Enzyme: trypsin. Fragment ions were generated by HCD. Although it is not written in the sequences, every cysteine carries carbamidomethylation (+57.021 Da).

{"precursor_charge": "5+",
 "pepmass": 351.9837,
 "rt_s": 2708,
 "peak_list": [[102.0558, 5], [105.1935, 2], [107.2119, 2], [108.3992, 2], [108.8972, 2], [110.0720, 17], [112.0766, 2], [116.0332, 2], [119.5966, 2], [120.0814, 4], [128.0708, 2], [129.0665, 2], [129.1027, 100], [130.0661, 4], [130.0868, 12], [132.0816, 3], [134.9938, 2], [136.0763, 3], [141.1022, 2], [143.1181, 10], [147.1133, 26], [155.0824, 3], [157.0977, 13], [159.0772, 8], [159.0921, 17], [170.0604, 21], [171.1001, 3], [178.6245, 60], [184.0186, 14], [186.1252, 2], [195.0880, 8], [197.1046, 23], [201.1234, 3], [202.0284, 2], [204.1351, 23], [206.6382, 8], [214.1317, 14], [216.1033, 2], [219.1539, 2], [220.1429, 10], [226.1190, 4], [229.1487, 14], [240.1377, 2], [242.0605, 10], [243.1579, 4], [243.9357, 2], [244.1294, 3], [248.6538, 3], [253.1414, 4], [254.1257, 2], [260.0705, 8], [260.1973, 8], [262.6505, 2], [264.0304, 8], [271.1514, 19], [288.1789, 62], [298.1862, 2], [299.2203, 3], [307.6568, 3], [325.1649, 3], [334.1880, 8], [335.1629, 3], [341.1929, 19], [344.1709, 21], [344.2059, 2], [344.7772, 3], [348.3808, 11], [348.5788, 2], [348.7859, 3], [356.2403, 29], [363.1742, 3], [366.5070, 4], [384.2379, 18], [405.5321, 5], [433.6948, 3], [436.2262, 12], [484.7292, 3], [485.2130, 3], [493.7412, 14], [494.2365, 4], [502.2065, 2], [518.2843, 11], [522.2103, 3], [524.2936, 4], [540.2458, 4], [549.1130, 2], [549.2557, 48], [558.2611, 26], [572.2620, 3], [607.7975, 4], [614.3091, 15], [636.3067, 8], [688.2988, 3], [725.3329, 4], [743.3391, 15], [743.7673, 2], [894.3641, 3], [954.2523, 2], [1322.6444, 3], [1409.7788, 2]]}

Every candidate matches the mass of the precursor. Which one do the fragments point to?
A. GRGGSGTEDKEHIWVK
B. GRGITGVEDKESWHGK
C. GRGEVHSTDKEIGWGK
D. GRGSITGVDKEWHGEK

B, which is GRGITGVEDKESWHGK.

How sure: secure, 99%
Marked peaks:
- 147.1133: y1
- 204.1351: y2
- 341.1929: y3
- 171.1001: y3++
- 614.3091: y5
- 307.6568: y5++
- 743.3391: y6
- 436.2262: y7++
- 493.7412: y8++
- 558.2611: y9++
- 607.7975: y10++
- 405.5321: y10+++
- 636.3067: y11++
- 214.1317: b2
- 271.1514: b3
- 384.2379: b4
- 129.1027: y1-H2O
- 130.0868: y1-NH3
- 186.1252: y2-H2O
- 725.3329: y6-H2O
- 363.1742: y6-H2O++
- 484.7292: y8-H2O++
- 549.2557: y9-H2O++
- 197.1046: b2-NH3
- 253.1414: b3-H2O
- 254.1257: b3-NH3
- 524.2936: b6-H2O
- 262.6505: b6-H2O++
- 243.1579: a3
- 356.2403: a4
- 348.3808: precursor-H2O^5
- 348.5788: precursor-NH3^5
- 157.0977: int GV
- 159.0772: int TG
- 195.0880: int HG
- 244.1294: int DK
- 102.0558: Imm-E
- 110.0720: Imm-H
- 159.0921: Imm-W